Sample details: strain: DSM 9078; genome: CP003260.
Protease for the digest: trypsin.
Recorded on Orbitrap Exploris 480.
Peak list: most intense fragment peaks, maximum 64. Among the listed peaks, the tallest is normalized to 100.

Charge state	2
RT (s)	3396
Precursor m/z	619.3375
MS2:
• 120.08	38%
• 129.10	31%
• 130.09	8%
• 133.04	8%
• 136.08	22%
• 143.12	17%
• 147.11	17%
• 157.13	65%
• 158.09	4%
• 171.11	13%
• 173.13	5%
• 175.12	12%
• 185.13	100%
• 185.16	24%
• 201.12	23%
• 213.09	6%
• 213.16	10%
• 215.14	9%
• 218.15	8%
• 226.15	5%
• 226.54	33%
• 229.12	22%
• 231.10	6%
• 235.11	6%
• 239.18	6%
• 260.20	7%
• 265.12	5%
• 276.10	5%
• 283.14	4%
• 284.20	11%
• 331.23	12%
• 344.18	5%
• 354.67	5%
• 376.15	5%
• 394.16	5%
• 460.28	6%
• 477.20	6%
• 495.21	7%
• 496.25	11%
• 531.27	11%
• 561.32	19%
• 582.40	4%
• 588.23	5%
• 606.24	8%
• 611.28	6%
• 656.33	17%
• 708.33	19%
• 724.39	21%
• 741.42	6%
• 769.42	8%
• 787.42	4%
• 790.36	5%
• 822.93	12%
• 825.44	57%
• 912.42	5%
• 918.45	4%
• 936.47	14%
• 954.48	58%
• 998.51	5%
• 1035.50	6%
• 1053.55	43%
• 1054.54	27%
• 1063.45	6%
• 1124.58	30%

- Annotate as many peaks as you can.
  129.10 y1-H2O, 130.09 y1-NH3, 136.08 imm Y, 143.12 int AV-CO, 147.11 y1, 157.13 a2, 171.11 int AV, 185.13 b2, 201.12 y2-NH3, 213.09 int ET-H2O, 218.15 y2, 229.12 int VE, 231.10 int ET, 265.12 int TY, 284.20 b3, 331.23 y3, 344.18 int TEL, 376.15 int ETY-H2O, 394.16 int ETY, 460.28 y4, 495.21 int ETYT, 561.32 y5, 724.39 y6, 825.44 y7, 936.47 y8-H2O, 954.48 y8, 1053.55 y9, 1124.58 y10

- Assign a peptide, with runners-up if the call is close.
  1. IAVETYTELAK [99%]

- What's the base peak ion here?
  m/z 185.13, ion b2, the first 2 residues (IA), charge 1+.

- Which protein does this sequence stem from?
  Metalloendopeptidase-like membrane protein (Ferpe_0361, H9UAF8), residues 228 to 238.

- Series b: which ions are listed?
  b2 and b3.